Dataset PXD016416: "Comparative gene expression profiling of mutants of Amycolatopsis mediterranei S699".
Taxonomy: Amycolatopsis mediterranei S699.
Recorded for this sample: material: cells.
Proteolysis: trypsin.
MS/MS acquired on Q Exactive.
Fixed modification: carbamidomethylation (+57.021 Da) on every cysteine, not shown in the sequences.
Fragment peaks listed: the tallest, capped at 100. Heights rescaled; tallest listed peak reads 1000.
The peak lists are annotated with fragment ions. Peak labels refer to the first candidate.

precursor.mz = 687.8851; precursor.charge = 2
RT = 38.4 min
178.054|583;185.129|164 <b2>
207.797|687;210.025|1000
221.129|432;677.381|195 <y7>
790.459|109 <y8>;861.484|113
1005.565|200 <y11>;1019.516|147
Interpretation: IANAGSALASTIASK
ID confidence: fairly confident, 90%
Runners-up: none in contention
Modifications: none; Elemental formula: C58H103N17O21; Precursor mass error: +3.1 ppm; Backbone bonds with an ion: 4 of 14; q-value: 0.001; From protein: D-alanyl-D-alanine carboxypeptidase (RAM_44925, A0A9R0P749); Protein positions: 590-604; Order taken from the database: I1-A2, N3-A4, G5-A7, A9-K15